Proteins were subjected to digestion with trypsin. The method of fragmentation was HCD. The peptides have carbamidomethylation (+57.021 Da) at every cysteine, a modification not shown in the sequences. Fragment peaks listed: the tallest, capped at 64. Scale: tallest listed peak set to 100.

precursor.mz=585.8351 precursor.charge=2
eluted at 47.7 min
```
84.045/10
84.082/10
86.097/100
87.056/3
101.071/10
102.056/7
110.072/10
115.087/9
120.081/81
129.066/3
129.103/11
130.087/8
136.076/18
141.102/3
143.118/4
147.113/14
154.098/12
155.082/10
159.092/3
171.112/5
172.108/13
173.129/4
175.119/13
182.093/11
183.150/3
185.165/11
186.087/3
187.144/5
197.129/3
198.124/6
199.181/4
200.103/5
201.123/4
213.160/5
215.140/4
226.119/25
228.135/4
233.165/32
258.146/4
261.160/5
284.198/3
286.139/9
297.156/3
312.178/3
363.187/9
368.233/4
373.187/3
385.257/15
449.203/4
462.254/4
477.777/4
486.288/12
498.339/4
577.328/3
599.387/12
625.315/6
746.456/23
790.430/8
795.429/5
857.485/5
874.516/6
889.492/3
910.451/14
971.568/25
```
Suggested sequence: QAPQFTIPLR (almost certain)
Modifications: none | Molecular formula: C54H87N15O14 | Precursor error: -0.0 ppm | Matched intensity: 59% | Cleavages seen: 7 of 9 | Observed mass: 1169.656 Da | Residues the ladder does not order: Q1-A2, P8-L9
Explained peaks: 84.045: immonium Q-NH3, 86.097: immonium L/I, 101.071: a1, 120.081: immonium F, 172.108: a2, 175.119: y1, 182.093: b2-H2O, 187.144: int(TI-CO), 197.129: int(TI-H2O), 198.124: int(PQ-CO), 200.103: b2, 215.140: int(TI), 226.119: int(PQ), 297.156: b3, 368.233: y3-NH3, 373.187: int(PQF), 385.257: y3, 477.777: y8-NH3²⁺, 486.288: y8²⁺, 498.339: y4, 577.328: parent-NH3²⁺, 599.387: y5, 746.456: y6, 857.485: y7-NH3, 874.516: y7, 971.568: y8